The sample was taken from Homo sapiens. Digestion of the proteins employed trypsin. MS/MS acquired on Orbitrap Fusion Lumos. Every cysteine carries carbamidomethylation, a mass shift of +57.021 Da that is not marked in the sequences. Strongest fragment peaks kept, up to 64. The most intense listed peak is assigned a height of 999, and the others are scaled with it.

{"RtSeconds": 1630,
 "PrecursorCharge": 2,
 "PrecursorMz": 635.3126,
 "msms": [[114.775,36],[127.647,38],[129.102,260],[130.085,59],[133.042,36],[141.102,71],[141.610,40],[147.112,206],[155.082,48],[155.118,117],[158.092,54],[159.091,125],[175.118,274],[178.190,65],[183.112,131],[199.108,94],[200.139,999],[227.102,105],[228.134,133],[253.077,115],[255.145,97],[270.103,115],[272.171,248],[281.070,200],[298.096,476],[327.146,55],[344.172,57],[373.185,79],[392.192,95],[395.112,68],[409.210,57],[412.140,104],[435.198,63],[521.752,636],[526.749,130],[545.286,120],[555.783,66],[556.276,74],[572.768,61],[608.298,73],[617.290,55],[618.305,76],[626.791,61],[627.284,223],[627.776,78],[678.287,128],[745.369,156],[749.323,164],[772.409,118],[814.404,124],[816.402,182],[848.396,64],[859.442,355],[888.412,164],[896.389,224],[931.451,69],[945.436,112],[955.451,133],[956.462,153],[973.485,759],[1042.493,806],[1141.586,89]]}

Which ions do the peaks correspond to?
y1 +K 147.112 | y5 608.298 | y6 +H 745.369 | y6(2+) 373.185 | y7 +A 816.402 | y8 +E 945.436 | y9 +P 1042.493 | y9(2+) 521.752 | b2 +NI 228.134 | y1-H2O 129.102 | y1-NH3 130.085 | a2 200.139 | p-NH3(2+) 626.791 | PEAH internal 435.198 | PEAHQD internal 678.287

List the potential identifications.
NIPEAHQDAFK (very strong, 99%)
Probable second peptide in the scan: CHNSNICIPR (2+), giving y1 175.118 | y2 272.171 | b2 298.096 | b3 412.140 | y4 545.286 | y6 772.409 | y7 859.442 | y8 973.485